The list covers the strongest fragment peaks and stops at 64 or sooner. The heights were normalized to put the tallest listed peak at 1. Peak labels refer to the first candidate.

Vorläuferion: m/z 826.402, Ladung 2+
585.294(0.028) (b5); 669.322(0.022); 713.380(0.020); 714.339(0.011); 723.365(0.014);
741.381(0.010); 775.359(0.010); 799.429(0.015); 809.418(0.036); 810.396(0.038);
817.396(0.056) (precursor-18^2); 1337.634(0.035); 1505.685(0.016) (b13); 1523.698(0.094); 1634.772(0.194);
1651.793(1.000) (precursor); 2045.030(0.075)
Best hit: NKLNDLEEALQQAK with a calcium ion in place of two protons (+37.947 Da) (unlocalised), 0.40 / anything else, 0.60

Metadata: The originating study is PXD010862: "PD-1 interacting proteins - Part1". Source species: Mus musculus. Sample conditions: material: CD4+ effector T cells; extract: Strep-Tactin affinity purification of PD-1 complexes. Enzyme used for proteolysis: trypsin. Spectrometer: Orbitrap Fusion Lumos. Peaks come from MaxQuant's processed lists, in which most multiply charged fragments are given as 1+.